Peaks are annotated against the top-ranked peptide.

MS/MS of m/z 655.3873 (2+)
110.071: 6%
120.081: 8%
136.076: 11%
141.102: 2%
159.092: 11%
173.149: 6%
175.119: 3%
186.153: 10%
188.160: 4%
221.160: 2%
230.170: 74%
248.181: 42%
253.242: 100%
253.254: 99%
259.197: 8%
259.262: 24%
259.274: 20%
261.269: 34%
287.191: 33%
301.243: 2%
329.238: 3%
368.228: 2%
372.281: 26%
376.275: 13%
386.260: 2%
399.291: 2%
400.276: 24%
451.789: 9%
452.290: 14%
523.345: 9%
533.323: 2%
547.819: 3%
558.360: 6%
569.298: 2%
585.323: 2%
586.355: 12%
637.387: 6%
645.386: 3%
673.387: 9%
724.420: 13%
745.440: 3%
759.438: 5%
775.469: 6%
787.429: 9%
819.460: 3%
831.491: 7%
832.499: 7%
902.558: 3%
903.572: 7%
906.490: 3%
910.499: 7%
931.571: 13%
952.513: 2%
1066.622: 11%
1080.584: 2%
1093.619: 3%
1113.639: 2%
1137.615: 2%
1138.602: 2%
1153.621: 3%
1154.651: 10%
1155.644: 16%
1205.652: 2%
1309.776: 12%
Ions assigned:
376.275 y1 +K(tmt)
523.345 y2 +F
637.387 y3 +N
724.420 y4 +S
910.499 y5 +W
287.191 b1 +(tmt)-G
400.276 b2 +I
586.355 b3 +W
673.387 b4 +S
787.429 b5 +N
259.197 a1
372.281 a2
558.360 a3
759.438 a5
120.081 immonium F
159.092 immonium W
230.170 tag ion
Assignment: (tmt)-GIWSNFK(tmt)
Conf.: confident
Mods: a TMT 6/10/11-plex tag on the N-terminus and a TMT 6/10/11-plex tag on K7 | Elemental formula: C57[13C]8H98N12[15N]2O14 | Matched intensity: 34% | Bonds covered: 6 of 6 | Neutral mass: 1308.760 Da | Termini: one end was not made by the enzyme | Residues the ladder does not order: none

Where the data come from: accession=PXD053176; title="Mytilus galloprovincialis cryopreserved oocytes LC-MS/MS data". Sample origin: Mytilus galloprovincialis. Recorded for this sample: material: oocytes; multiplexed conditions: seawater control, DMSO 1.5 M, ethylene glycol 1.5 M, each cryoprotectant with flash freezing or monitored slow freezing; fraction: 8. The proteins underwent trypsin digestion. Which instrument? LTQ Orbitrap Elite.